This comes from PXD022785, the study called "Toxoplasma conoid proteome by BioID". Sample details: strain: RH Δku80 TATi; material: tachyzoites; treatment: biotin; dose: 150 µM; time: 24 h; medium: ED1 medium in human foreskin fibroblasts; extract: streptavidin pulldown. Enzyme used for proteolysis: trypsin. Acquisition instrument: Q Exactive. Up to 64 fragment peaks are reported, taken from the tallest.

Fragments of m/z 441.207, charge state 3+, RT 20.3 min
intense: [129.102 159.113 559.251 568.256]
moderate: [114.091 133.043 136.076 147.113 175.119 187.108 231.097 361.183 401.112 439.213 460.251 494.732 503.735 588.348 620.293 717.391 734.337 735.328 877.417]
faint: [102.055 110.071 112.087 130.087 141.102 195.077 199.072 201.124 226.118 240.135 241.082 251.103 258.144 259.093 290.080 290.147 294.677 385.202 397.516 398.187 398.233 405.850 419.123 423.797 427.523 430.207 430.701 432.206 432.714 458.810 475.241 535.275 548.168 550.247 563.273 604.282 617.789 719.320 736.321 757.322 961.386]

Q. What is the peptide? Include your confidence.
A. SVEEC[+57.0215]EKVADR
Estimated probability: 0.99

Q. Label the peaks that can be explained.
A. imm E 102.055, imm R-NH3 112.087, imm C(cam) 133.043, a2 159.113, y1 175.119, b2 187.108, int EE-CO 231.097, int EK-H2O 240.135, int EE-H2O 241.082, int EK 258.144, int EE 259.093, int EC[+57.0215] 290.080, y2 290.147, y5^2 294.677, y3 361.183, int EEC[+57.0215]-H2O 401.112, int EEC[+57.0215] 419.123, y7-H2O^2 430.207, y7-NH3^2 430.701, y7^2 439.213, y4 460.251, y8-H2O^2 494.732, y8^2 503.735, int EEC[+57.0215]E 548.168, y9-H2O^2 559.251, y9^2 568.256, y5 588.348, y10^2 617.789, y6 717.391, y7 877.417

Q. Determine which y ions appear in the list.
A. y1, y2, y3, y4, y5, y6, y7, y8, y9 and y10.